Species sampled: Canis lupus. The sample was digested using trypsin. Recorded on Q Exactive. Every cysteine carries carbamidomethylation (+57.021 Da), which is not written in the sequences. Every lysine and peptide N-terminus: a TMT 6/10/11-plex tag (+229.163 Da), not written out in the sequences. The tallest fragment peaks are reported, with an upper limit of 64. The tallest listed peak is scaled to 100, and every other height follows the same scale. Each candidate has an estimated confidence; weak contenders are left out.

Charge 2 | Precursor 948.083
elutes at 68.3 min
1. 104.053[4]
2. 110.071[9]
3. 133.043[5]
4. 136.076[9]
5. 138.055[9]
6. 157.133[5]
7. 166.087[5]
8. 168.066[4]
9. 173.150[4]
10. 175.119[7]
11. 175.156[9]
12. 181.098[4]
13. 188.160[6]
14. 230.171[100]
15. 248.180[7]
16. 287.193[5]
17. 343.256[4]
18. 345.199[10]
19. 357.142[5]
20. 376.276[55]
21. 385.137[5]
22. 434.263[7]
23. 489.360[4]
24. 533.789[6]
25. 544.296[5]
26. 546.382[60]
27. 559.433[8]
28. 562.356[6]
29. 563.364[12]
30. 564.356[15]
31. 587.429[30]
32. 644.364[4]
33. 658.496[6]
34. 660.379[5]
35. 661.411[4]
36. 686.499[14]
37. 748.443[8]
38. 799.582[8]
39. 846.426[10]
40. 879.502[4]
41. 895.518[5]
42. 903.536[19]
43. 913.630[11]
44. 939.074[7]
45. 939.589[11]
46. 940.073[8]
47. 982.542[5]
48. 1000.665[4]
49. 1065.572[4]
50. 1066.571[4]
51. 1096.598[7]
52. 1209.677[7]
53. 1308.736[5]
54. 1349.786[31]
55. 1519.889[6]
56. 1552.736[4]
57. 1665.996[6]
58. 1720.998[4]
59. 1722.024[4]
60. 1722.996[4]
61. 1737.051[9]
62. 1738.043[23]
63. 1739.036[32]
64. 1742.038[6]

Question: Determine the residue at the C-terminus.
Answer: K = lysine.

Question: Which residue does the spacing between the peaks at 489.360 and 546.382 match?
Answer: Gap 57.022: glycine (G), residue mass 57.021.

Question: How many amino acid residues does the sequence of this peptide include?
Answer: Number of residues: 11.

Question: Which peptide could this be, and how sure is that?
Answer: KVLNSFSDGLK (prob. 99%)

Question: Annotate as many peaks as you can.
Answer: intact tag = 230.17 | y1 = 376.28 | y2 = 489.36 | y3 = 546.38 | a1 = 559.43 | b1 = 587.43 | y4 = 661.41 | b2 = 686.50 | y5 = 748.44 | b3 = 799.58 | y6 = 895.52 | b4 = 913.63 | parent-H2O^2 = 939.07 | y7 = 982.54 | b5 = 1000.67 | y9 = 1209.68 | y10 = 1308.74 | b8 = 1349.79 | b10 = 1519.89

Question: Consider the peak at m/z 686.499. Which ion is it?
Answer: m/z: 686.499 | Ion: b2 | Description: the first 2 residues (KV), charge 1+